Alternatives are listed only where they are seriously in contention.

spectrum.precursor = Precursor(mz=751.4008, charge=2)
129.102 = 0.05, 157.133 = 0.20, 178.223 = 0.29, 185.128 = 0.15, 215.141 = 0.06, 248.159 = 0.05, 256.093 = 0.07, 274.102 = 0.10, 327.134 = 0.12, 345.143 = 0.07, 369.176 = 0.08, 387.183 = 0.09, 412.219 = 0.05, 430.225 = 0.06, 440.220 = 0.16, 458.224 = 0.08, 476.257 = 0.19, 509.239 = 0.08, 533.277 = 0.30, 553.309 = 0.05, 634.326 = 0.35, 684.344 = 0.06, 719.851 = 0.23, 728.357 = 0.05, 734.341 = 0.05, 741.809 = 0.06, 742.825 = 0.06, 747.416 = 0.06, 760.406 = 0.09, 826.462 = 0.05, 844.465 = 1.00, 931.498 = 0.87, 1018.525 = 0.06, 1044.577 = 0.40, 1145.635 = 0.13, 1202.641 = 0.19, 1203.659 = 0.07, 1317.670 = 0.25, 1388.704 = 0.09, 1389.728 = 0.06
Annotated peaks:
m/z 248.16: y2 +TK
m/z 476.26: y4 +PM
m/z 533.28: y5 +G
m/z 634.33: y6 +T
m/z 747.42: y7 +L
m/z 844.47: y8 +P
m/z 931.50: y9 +S
m/z 1044.58: y10 +L
m/z 1145.64: y11 +T
m/z 1202.64: y12 +G
m/z 1317.67: y13 +D
m/z 1388.70: y14 +A
m/z 185.13: b2 +IA
m/z 458.22: b5 +DGT
m/z 129.10: y1-H2O
m/z 826.46: y8-H2O
m/z 440.22: b5-H2O
m/z 157.13: a2
m/z 215.14: int TL
m/z 256.09: int DGT-H2O
m/z 274.10: int DGT
m/z 345.14: int ADGT
Potential peptides: {"IADGTLSPLTGPMTK": "99%"}
PTMs: none | Calculated monoisotopic mass: 1500.7858 Da | Matched intensity: 75% | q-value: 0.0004

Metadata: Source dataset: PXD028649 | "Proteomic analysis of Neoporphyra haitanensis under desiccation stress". The specimen is from Pyropia haitanensis. Sample details: material: thalli; treatment: desiccation to 5% relative water content. Cleavage enzyme: trypsin. Measured on Orbitrap Fusion Lumos (HCD).